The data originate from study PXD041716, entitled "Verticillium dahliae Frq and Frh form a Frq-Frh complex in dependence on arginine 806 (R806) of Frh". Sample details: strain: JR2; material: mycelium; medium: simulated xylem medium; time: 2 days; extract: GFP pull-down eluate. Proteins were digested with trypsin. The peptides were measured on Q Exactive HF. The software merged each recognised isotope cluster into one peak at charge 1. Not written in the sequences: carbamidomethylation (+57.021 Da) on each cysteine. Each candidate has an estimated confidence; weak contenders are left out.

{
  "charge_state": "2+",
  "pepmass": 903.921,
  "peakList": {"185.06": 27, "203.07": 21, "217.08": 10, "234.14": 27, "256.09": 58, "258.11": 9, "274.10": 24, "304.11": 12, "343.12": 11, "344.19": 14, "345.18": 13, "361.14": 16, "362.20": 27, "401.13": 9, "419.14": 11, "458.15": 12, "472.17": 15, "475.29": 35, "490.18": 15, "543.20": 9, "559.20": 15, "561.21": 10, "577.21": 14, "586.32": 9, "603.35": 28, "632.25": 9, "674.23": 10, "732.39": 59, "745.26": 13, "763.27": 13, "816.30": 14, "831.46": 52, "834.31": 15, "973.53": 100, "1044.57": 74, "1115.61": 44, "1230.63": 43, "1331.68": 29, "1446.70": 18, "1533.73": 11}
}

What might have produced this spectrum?
  DSASDTDAAAAVEQLQSK: firm

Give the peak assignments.
y9 at 973.53, y10 at 1044.57, y6 at 732.39, b3-H2O at 256.09, y7 at 831.46, y11 at 1115.61, y12 at 1230.63, y4 at 475.29, y13 at 1331.68, y5 at 603.35, y3 at 362.20, b2-H2O at 185.06, y2 at 234.14, b3 at 274.10, b2 at 203.07, y14 at 1446.70, b4 at 361.14, b6-H2O at 559.20, b9 at 834.31, b6 at 577.21, b9-H2O at 816.30, y3-H2O at 344.19, b8 at 763.27, y3-NH3 at 345.18, b8-H2O at 745.26, b5-H2O at 458.15, int SDT at 304.11, y15 at 1533.73, int SDTD at 419.14, b4-H2O at 343.12, int DT at 217.08, b7-H2O at 674.23, int EQ at 258.11, y5-NH3 at 586.32

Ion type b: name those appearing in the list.
b2, b3, b4, b6, b8 and b9.

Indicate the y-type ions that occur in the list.
y2, y3, y4, y5, y6, y7, y9, y10, y11, y12, y13, y14 and y15.